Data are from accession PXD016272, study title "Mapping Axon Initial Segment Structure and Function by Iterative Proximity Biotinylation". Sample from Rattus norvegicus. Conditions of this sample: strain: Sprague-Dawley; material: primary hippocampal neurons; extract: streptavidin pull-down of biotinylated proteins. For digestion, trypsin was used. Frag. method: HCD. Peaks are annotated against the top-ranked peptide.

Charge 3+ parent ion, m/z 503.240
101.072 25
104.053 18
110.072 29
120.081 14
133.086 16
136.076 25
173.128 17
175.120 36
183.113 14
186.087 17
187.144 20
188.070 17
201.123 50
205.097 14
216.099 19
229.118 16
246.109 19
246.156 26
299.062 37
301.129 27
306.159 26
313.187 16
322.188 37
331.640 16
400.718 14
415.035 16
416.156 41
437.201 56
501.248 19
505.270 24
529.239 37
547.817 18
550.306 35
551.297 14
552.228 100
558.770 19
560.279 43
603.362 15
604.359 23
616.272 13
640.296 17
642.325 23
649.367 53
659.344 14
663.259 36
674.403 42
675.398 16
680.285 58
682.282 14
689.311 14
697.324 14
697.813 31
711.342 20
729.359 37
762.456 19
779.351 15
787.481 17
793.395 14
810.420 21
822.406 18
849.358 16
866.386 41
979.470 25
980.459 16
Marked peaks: y1 +R at 175.120, y2 +M at 306.159, y3 +M at 437.201, y4 +D at 552.228, y5 +Q at 680.285, y6 +V at 779.351, y7 +S at 866.386, y8 +I at 979.470, y9(2+) +H at 558.770, y10(2+) +Y at 640.296, y11(2+) +D at 697.813, b2 +LD at 229.118, b4 +YH at 529.239, b5 +I at 642.325, b6 +S at 729.359, y5-NH3 at 663.259, y5-H2O(2+) at 331.640, y7-NH3 at 849.358, b6-H2O at 711.342, b7-H2O at 810.420, a2 at 201.123, a4 at 501.248, int(YH) at 301.129, int(DYH) at 416.156, Q immonium at 101.072, M immonium at 104.053, H immonium at 110.072, Y immonium at 136.076
Best match: LDYHISVQDMMR (0.99)
Molecular formula: C64H102N18O20S2
Explained intensity: 54%
Cleavages seen: 11 of 11
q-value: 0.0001
Order taken from the database: none